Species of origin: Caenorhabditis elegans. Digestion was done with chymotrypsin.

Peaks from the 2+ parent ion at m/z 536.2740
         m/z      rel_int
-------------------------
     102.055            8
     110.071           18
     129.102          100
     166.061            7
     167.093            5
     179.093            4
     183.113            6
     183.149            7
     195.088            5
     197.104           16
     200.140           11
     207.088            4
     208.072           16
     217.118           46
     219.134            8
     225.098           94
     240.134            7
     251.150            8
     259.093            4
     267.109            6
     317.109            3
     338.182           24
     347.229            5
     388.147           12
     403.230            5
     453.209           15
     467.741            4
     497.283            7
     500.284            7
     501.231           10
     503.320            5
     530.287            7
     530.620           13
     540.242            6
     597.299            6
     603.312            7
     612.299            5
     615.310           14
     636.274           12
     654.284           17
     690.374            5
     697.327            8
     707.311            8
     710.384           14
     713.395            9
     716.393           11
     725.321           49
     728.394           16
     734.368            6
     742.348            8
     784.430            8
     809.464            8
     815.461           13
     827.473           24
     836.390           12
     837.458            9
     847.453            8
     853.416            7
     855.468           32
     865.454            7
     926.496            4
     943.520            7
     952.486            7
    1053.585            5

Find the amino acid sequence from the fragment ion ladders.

With m/z 536.2740 and charge 2+, the precursor has a neutral mass of 1070.533 Da.

y series | from C-terminus | start H2O + H+ (19.018):
y2 219.134: +200.116 = possibly L/I + S, or T + V
y3 347.229: +128.095 = K
y 734.368: +387.139 = an open gap
y 847.453: +113.085 = L/I
Beyond the last y ion, up to the whole peptide (MH+): 224.09 = possibly H + S

b ions, from the N-terminus, starting at a proton (1.007):
b2 225.098: +224.091 = possibly H + S
b3 338.182: +113.084 = L/I
b4 453.209: +115.027 = D
b5 540.242: +87.033 = S
b6 654.284: +114.042 = N
b7 725.321: +71.037 = A
b8 853.416: +128.095 = K
b9 952.486: +99.070 = V
Step from the final b ion to the whole peptide (MH+ - H2O): 101.04 = T

These steps get as far as <gap 224.091>LDSNAKVT, leaving the gaps open. L stands for leucine or isoleucine, which have the same mass.

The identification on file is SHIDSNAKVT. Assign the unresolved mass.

SH weighs 224.091, for the gap of 224.091.
Calculated mass 1070.536 Da; observed 1070.533 Da.

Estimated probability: 0.99
Matched peaks: {"y2": 219.134, "y3": 347.229, "y7": 734.368, "y8": 847.453, "b2": 225.098, "b3": 338.182, "b4": 453.209, "b5": 540.242, "b6": 654.284, "b7": 725.321, "b8": 853.416, "b9": 952.486, "y1-H2O": 102.055, "b2-H2O": 207.088, "b6-H2O": 636.274, "b7-H2O": 707.311, "b8-NH3": 836.390, "b9-H2O 2+": 467.741, "a2": 197.104, "a7": 697.327, "internal DSN": 317.109, "internal DSNA": 388.147, "Imm-H": 110.071}